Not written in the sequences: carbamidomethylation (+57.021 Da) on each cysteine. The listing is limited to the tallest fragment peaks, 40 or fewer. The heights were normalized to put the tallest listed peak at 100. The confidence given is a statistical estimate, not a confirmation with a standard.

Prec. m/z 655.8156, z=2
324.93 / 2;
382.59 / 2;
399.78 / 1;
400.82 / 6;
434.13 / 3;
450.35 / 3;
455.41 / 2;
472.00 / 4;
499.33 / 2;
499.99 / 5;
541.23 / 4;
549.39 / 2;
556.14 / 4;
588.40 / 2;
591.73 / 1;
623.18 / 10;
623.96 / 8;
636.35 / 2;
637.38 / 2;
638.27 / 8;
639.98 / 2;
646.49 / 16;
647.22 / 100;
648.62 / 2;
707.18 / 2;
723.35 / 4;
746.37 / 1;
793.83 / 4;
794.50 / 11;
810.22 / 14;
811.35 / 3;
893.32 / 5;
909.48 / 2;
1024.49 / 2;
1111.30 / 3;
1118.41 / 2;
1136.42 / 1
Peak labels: parent-18^2+ at 646.49 | y7 at 794.50 | b5-17 at 499.99 | y8 at 893.32 | y10^2+ at 556.14 | y10 at 1111.30 | y3 at 434.13 | y6 at 707.18 | y5 at 636.35 | b11-18 at 1118.41 | b11 at 1136.42
Best hit: QASMVSASDMKR
How sure: secure, 99%
Next best: none in contention
Mods: none; Calculated mass: 1309.6119 Da; Precursor mass error: +3.7 ppm; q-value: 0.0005; Precursor neutral mass: 1309.617 Da

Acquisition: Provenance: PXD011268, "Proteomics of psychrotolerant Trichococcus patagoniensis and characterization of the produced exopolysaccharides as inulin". The sample was taken from Trichococcus patagoniensis. The sample: strain: DSM 18806T; material: cells; treatment: growth at 30 °C; extract: French press lysate, in-gel tryptic digest; fraction: gel slice d. The digestion used trypsin. Instrument and fragmentation method: LTQ Orbitrap, CID. Expect fragment mass errors of up to 0.5 m/z.